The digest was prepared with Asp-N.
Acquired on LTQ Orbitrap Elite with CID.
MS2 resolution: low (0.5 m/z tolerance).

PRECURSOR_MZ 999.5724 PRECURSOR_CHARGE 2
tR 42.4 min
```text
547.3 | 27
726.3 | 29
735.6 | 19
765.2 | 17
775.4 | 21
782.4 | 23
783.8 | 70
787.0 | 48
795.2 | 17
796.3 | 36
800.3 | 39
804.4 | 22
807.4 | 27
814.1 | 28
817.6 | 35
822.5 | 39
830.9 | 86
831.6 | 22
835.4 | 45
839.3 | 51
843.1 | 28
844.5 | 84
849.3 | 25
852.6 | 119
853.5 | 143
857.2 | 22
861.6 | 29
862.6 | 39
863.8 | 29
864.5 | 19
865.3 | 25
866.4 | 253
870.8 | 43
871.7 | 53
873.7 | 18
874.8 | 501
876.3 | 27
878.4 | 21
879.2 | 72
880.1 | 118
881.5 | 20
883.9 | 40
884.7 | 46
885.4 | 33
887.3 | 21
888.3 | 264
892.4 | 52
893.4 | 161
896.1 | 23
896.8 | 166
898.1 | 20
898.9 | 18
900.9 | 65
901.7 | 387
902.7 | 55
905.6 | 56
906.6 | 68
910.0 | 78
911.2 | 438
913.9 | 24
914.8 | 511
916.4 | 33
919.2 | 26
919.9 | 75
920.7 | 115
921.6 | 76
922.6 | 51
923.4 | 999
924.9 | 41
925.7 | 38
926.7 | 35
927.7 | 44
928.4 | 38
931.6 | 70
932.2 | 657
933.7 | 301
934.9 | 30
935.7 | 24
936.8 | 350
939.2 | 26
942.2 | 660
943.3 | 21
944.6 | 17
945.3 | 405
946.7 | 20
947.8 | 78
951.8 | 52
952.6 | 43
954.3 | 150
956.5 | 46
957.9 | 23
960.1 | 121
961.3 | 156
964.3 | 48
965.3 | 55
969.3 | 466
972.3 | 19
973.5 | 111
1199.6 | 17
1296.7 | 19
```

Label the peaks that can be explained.
- 942.2: y16++
- 866.4: b8-NH3
- 547.3: y4
- 782.4: b7

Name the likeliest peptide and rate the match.
1) DRIPKTATGKVQRRLVC(cam) - 99%

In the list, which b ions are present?
b7.

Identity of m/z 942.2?
m/z 942.2 is y16++: the last 16 residues (RIPKTATGKVQRRLVC), charge 2+.

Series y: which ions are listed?
y4 and y16.